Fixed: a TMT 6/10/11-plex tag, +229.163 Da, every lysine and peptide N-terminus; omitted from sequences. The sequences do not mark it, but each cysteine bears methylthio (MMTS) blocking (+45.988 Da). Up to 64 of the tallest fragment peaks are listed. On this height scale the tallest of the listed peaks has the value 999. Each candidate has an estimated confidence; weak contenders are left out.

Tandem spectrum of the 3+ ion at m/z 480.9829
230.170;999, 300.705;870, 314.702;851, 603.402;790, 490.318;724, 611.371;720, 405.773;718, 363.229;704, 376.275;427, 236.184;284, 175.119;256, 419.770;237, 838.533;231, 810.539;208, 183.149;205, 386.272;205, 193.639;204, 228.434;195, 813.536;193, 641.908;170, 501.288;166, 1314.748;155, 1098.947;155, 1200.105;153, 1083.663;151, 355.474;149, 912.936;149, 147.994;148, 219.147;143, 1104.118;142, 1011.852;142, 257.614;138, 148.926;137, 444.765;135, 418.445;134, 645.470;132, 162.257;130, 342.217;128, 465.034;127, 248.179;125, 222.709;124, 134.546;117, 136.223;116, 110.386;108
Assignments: 376.28 (y1); 490.32 (y2); 603.40 (y3); 813.54 (y5); 386.27 (b1); 193.64 (b1++); 314.70 (b3++); 363.23 (b4++); 838.53 (b5); 419.77 (b5++); 611.37 (b3-NH3); 810.54 (a5); 230.17 (intact tag)
Call: RLEPIINK (almost certain, 99%)
PTMs: only the fixed ones | Elemental formula: C60[13C]8H119N15[15N]2O16 | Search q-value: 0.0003 | Species: Oryctolagus cuniculus | Precursor neutral mass: 1439.927 Da | Residues the ladder does not order: L2-E3

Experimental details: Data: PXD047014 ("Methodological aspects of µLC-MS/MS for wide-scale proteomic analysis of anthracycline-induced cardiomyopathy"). Derived from Oryctolagus cuniculus. The sample: strain: New Zealand White; material: left ventricular myocardium; tmt channels: daunorubicin-treated and saline control, 3 animals each. The protein sample was treated with trypsin for digestion. How were the spectra acquired? On Q Exactive, using HCD.